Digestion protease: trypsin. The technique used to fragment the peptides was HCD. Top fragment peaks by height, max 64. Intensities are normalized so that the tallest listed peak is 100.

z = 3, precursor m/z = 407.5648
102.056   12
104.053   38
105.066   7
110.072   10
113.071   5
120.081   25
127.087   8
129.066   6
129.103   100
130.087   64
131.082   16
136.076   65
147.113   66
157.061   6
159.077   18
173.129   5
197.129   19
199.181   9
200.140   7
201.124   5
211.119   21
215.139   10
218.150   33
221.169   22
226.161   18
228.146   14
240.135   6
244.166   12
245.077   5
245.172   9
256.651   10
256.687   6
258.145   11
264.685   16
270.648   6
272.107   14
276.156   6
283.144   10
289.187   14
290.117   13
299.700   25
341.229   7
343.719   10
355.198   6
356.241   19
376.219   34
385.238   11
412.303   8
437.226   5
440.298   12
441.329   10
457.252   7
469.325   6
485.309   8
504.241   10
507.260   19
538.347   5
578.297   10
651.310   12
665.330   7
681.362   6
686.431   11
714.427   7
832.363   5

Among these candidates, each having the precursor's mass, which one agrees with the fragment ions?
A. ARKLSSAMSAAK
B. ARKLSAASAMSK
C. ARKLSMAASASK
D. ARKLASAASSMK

Answer: A

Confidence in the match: very high
Ion assignments:
147.113: y1
218.150: y2
289.187: y3
376.219: y4
507.260: y5
578.297: y6
665.330: y7
228.146: b2
356.241: b3
469.325: b4
714.427: b7
129.103: y1-H2O
130.087: y1-NH3
200.140: y2-H2O
201.124: y2-NH3
211.119: b2-NH3
226.161: b4-H2O++
538.347: b5-H2O
441.329: a4
686.431: a7
272.107: int SAM-H2O
290.117: int SAM
104.053: immonium M